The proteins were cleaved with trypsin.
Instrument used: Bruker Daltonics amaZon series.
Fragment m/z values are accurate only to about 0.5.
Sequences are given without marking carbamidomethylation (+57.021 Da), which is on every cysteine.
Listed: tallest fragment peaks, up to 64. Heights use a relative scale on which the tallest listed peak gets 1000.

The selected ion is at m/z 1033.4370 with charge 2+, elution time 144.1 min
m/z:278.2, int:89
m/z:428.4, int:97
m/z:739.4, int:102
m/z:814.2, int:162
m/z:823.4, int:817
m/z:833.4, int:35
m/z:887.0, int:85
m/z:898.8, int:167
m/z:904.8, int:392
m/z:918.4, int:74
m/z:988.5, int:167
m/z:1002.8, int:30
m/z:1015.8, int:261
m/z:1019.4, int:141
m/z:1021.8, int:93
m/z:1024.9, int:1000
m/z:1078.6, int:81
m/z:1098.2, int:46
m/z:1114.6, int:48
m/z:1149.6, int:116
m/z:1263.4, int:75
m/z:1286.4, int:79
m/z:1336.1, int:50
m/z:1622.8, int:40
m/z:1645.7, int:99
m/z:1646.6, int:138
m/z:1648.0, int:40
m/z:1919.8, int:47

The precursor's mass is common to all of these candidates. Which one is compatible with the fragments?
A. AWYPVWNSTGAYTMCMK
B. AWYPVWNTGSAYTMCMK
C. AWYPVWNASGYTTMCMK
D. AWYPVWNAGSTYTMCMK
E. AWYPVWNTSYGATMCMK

D: AWYPVWNAGSTYTMCMK.

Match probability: 0.99
Assignments:
278.2 y2
823.4 y14^2+
833.4 y6
904.8 y15^2+
988.5 b8
1024.9 parent-H2O^2+
1078.6 y9
1114.6 b10-H2O
1149.6 y10
1263.4 y11
1645.7 y14
1919.8 b16